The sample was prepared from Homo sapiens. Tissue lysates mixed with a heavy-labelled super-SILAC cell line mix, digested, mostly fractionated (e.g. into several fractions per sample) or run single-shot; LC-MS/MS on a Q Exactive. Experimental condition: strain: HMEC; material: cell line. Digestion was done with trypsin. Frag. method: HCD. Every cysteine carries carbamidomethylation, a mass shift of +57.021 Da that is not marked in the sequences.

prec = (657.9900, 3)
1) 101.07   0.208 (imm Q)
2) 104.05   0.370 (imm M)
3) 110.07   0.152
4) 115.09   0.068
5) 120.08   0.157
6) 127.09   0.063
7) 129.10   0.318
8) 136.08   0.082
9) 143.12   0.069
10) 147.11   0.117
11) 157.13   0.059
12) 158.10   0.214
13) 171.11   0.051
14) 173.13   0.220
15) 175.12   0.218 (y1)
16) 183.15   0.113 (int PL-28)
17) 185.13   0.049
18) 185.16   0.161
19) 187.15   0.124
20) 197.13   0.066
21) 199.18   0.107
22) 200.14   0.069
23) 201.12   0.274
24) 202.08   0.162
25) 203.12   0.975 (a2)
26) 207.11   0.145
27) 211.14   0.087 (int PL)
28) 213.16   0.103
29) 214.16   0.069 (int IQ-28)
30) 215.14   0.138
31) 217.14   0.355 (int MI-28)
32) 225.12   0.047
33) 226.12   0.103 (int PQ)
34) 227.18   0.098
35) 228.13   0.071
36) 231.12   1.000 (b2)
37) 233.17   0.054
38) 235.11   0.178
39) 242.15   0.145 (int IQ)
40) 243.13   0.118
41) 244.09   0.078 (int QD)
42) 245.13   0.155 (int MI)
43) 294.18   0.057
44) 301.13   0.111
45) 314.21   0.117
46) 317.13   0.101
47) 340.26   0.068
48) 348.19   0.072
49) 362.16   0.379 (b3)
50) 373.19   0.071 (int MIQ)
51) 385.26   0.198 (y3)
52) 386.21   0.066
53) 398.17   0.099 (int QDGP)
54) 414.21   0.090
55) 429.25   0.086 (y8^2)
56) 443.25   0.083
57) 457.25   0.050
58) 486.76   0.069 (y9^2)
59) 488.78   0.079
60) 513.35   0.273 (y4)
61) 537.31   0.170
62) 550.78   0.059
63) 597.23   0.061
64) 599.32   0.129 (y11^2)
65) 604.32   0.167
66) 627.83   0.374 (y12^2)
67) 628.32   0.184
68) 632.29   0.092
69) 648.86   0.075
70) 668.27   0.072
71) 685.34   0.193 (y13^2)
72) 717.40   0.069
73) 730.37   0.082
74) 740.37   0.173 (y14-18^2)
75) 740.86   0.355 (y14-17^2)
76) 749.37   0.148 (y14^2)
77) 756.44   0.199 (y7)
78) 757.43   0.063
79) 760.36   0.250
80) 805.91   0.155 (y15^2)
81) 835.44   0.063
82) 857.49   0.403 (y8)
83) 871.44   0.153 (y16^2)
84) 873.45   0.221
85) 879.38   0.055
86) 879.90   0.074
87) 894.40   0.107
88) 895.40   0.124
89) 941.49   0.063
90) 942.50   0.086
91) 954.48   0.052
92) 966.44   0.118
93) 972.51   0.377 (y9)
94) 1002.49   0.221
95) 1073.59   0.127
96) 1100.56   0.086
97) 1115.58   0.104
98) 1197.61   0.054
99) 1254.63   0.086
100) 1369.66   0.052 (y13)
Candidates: {"MVMIQDGPQN(deam)TGADKPLR": "probable, 90%"}
Modified residues: deamidation on N10
Monoisotopic mass: 1970.9554 Da
Mass error: -3.7 ppm
Bonds covered: 12 of 17
Measured neutral mass: 1970.948 Da